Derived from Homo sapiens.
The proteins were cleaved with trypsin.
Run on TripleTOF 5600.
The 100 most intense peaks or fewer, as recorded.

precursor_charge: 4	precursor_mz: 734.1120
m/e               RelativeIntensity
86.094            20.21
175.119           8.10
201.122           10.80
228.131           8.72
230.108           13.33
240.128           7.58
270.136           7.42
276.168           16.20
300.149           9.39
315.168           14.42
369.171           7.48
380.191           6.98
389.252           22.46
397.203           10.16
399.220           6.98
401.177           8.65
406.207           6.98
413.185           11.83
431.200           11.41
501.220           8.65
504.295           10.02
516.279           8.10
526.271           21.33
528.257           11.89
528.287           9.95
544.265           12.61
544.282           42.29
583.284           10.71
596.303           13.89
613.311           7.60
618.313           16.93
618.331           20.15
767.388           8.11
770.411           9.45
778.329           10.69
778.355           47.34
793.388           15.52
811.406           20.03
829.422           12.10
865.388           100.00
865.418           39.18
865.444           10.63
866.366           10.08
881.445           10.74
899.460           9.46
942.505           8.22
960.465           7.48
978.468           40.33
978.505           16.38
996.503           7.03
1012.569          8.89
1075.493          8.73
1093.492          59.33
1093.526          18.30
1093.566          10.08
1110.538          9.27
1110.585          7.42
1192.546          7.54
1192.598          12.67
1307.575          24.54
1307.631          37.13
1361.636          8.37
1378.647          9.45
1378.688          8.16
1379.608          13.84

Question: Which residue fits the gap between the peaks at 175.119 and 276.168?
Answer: A difference of 101.049 is observed; it matches threonine (T), residue mass 101.048.

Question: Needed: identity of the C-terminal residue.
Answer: Arginine (R)

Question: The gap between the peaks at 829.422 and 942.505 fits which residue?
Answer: The peaks are 113.083 apart, matching leucine or isoleucine (L/I) with residue mass 113.084.

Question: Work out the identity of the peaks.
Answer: 175.119 [y1], 276.168 [y2], 389.252 [y3], 618.313 [y5], 778.355 [y6], 865.388 [y7], 978.468 [y8], 1093.492 [y9], 1192.546 [y10], 1307.575 [y11], 1378.647 [y12], 544.265 [b5], 829.422 [b8], 942.505 [b9], 960.465 [y8-H2O], 1075.493 [y9-H2O], 413.185 [b4-H2O], 526.271 [b5-H2O], 811.406 [b8-H2O], 1110.538 [b11-H2O], 516.279 [a5], 315.168 [int. SNL], 86.094 [immonium L/I]

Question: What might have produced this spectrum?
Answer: TQSNLPTSLEGLSNLADVDLSC(+57.02)NDLTR
Posterior probability: 0.99

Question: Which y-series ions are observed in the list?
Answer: y1, y2, y3, y5, y6, y7, y8, y9, y10, y11 and y12.

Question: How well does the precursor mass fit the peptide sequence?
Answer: The m/z calculates to 734.1094, so the error is +3.6 ppm.

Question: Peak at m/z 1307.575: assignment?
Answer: m/z 1307.575 is identified as y11, representing the last 11 residues (DVDLSCNDLTR), charge 1+.